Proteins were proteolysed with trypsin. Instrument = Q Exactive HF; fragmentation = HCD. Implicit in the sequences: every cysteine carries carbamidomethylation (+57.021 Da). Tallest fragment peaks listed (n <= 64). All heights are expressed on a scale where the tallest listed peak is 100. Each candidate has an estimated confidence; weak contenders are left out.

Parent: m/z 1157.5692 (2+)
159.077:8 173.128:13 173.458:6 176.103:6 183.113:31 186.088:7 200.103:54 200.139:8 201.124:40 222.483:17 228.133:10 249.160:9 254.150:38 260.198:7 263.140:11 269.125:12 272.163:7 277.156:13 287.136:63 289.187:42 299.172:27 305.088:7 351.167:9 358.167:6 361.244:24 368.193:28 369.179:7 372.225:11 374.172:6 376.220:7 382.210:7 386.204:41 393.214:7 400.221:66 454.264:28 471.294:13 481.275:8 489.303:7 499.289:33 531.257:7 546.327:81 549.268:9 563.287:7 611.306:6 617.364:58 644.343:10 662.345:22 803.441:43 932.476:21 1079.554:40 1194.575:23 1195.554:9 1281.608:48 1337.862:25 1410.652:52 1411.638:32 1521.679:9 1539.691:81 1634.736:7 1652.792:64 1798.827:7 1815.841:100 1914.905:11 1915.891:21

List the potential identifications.
LSAQVYLEESDFEWAGQTLK [99%]

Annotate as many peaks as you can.
159.08: int(SA) | 173.13: a2 | 183.11: b2-H2O | 186.09: int(GQ) | 200.10: int(AQ) | 200.14: int(QV-CO) | 201.12: b2 | 228.13: int(QV) | 249.16: int(YL-CO) | 254.15: b3-H2O | 260.20: y2 | 263.14: int(VY) | 269.13: int(SAQ-H2O) | 272.16: b3 | 277.16: int(YL) | 287.14: int(SAQ) | 299.17: int(AQV) | 361.24: y3 | 372.23: a4 | 382.21: b4-H2O | 386.20: int(SAQV) | 400.22: b4 | 471.29: y4-H2O | 481.28: b5-H2O | 489.30: y4 | 499.29: b5 | 546.33: y5 | 617.36: y6 | 644.34: b6-H2O | 662.35: b6 | 803.44: y7 | 932.48: y8 | 1079.55: y9 | 1194.58: y10 | 1281.61: y11 | 1410.65: y12 | 1521.68: y13-H2O | 1539.69: y13 | 1652.79: y14 | 1798.83: y15-NH3 | 1815.84: y15 | 1914.91: y16

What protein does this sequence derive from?
Aminotransferase class V domain-containing protein (SMACR_07302, A0A8S8ZNT8), residues 437 to 456.